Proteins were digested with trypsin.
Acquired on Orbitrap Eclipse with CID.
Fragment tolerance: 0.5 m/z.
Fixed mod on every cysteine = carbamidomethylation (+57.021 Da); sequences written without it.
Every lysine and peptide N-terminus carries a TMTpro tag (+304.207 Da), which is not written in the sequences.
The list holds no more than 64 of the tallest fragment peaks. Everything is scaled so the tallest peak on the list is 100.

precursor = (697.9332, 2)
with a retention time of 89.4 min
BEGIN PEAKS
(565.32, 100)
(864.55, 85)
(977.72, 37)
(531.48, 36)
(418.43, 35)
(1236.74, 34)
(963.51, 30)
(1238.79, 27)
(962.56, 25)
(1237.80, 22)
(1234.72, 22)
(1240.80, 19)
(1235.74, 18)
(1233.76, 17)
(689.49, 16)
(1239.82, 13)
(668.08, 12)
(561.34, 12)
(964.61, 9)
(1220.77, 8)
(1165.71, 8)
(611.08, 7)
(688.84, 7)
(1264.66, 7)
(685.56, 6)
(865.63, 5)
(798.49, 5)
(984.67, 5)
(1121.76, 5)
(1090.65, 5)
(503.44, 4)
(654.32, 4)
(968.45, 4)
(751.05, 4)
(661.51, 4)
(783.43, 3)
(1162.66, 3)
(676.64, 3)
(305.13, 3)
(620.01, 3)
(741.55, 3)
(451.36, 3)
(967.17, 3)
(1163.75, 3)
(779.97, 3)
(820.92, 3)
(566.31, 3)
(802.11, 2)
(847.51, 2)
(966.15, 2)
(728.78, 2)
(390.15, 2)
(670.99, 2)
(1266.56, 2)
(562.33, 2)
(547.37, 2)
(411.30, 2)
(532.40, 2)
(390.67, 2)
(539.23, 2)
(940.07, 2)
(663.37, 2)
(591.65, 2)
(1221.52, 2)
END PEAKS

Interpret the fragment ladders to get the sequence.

The precursor ion at m/z 697.9332 carries charge 2+, so its neutral mass is 1393.852 Da.

Beginning at water plus a proton (19.018), read the y ions from the C-terminus:
y ion 411.30: +392.28 = a gap, not read here
y ion 654.32: +243.02 = perhaps D + Q, or E + N, or G + W, or R + S (order unknown)
y ion 864.55: +210.23 = perhaps L/I + P (order unknown)
y ion 977.72: +113.17 = L/I
Remaining mass between the last y ion and MH+: 417.14 = L/I with the terminal +304.21

Reading from the N-terminal end, the b series starts at a proton (1.007):
b1 418.43: +417.42 = L/I with the terminal +304.21
b2 531.48: +113.05 = L/I
b4 741.55: +210.07 = perhaps L/I + P (order unknown)
b5 798.49: +56.94 = G
b6 984.67: +186.18 = W
b7 1121.76: +137.09 = H
b8 1220.77: +99.01 = V
Step from the final b ion to the whole peptide (MH+ - H2O): 156.08 = R

That gives LL<gap 210.07>GWHVR; these steps do not settle the rest. Mass does not tell L from I, so L stands for either.

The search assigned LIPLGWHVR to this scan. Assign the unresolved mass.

210.07 = PL (calculated 210.137)
Its calculated mass is 1393.852 Da, and the precursor gives 1393.852.

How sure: 99%
Ions assigned:
  411.30 y3
  654.32 y5
  864.55 y7
  977.72 y8
  418.43 b1
  531.48 b2
  741.55 b4
  798.49 b5
  984.67 b6
  1121.76 b7
  561.34 b7^2
  1220.77 b8
  847.51 y7-NH3
  503.44 a2
  532.40 b2+i
  865.63 y7+i